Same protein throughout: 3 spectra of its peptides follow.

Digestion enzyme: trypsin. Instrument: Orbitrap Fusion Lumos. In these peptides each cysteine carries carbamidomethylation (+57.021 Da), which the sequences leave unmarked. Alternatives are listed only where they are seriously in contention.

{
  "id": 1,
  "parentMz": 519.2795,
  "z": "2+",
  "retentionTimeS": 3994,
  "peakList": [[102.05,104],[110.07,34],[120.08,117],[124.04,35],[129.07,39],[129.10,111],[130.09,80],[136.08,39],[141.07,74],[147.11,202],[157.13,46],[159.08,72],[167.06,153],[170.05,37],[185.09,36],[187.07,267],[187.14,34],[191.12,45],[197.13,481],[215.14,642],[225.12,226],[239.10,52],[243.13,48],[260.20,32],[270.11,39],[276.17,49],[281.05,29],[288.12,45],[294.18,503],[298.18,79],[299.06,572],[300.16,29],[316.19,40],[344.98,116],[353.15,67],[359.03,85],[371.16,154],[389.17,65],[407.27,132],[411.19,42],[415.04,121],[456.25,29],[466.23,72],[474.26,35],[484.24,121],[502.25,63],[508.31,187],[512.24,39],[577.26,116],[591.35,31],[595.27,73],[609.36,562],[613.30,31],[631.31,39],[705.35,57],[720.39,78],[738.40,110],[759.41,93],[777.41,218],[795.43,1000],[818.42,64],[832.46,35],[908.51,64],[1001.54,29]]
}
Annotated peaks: 147.11 = y1+; 294.18 = y2+; 407.27 = y3+; 508.31 = y4+; 609.36 = y5+; 738.40 = y6+; 795.43 = y7+; 908.51 = y8+; 243.13 = b2+; 300.16 = b3+; 129.10 = y1-H2O+; 130.09 = y1-NH3+; 276.17 = y2-H2O+; 591.35 = y5-H2O+; 720.39 = y6-H2O+; 777.41 = y7-H2O+; 225.12 = b2-H2O+; 411.19 = b4-H2O+; 512.24 = b5-H2O+; 102.05 = a1+; 215.14 = a2+; 159.08 = internal GE-CO; 187.07 = internal GE; 270.11 = internal GET-H2O; 288.12 = internal GET; 298.18 = internal TTI-H2O; 316.19 = internal TTI; 389.17 = internal GETT; 120.08 = imm. F
Call: ELGETTIFK [0.99]

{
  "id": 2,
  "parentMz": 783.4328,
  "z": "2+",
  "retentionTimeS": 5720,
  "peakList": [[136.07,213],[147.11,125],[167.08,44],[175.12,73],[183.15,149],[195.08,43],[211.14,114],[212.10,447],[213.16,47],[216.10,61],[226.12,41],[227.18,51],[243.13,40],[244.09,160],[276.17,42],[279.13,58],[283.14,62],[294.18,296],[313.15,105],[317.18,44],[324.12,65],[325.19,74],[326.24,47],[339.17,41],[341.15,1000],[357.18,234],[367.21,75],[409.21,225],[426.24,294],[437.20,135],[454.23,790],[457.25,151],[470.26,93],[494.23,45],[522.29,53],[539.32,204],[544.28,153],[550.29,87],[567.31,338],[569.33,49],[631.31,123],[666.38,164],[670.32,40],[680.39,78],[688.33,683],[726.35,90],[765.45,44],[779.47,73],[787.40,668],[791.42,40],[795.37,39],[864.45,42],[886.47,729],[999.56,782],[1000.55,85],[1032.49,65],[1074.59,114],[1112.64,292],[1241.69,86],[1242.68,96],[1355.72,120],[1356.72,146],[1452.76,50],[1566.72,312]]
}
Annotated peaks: 147.11 = y1+; 294.18 = y2+; 457.25 = y3+; 544.28 = y4+; 631.31 = y5+; 688.33 = y6+; 787.40 = y7+; 886.47 = y8+; 999.56 = y9+; 1112.64 = y10+; 1241.69 = y11+; 1355.72 = y12+; 1452.76 = y13+; 211.14 = b2+; 325.19 = b3+; 454.23 = b4+; 567.31 = b5+; 680.39 = b6+; 779.47 = b7+; 276.17 = y2-H2O+; 670.32 = y6-H2O+; 437.20 = b4-NH3+; 550.29 = b5-NH3+; 183.15 = a2+; 426.24 = a4+; 539.32 = a5+; 212.10 = internal PN; 213.16 = internal IV; 216.10 = internal NE-CO; 227.18 = internal II; 243.13 = internal EI; 244.09 = internal NE; 326.24 = internal IIV; 339.17 = internal NEI-H2O; 341.15 = internal PNE; 357.18 = internal NEI; 470.26 = internal NEII; 666.38 = internal PNEIIV; 1242.68 = y11+ isotope; 1356.72 = y12+ isotope
Call: IPNEIIVVGSSYFK [0.99]

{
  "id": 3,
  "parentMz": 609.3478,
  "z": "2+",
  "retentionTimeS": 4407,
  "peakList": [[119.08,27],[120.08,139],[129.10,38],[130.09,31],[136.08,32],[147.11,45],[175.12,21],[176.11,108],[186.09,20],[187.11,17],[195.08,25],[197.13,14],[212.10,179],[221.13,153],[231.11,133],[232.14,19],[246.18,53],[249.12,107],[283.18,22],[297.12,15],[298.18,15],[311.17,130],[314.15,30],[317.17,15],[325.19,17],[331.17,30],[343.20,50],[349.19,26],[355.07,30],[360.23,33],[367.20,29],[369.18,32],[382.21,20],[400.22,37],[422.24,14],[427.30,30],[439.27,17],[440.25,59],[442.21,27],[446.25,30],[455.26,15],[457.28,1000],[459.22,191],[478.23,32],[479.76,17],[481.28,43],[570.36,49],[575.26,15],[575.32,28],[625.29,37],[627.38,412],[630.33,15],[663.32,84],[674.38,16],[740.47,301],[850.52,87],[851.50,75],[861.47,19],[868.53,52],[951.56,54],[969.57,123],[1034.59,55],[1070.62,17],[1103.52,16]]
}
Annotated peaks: 147.11 = y1+; 246.18 = y2+; 360.23 = y3+; 457.28 = y4+; 570.36 = y5+; 627.38 = y6+; 740.47 = y7+; 868.53 = y8+; 969.57 = y9+; 1070.62 = y10+; 249.12 = b2+; 478.23 = b4+; 129.10 = y1-H2O+; 130.09 = y1-NH3+; 343.20 = y3-NH3+; 439.27 = y4-H2O+; 440.25 = y4-NH3+; 851.50 = y8-NH3+; 951.56 = y9-H2O+; 231.11 = b2-H2O+; 630.33 = b6-H2O+; 221.13 = a2+; 212.10 = internal PN; 311.17 = internal PNV; 325.19 = internal IPN; 382.21 = internal GIPN; 400.22 = internal TQIG; 120.08 = imm. F
Call: FTTQIGIPNVK [0.99]

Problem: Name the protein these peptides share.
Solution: Peptidase M13 N-terminal domain-containing protein (g.14296, A0A1B6FVN9, Cuerna arida).

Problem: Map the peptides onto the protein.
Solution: ELGETTIFK (252-260), IPNEIIVVGSSYFK (311-324), FTTQIGIPNVK (365-375).

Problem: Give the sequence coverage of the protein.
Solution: That is 34 of 729 residues, so 5%.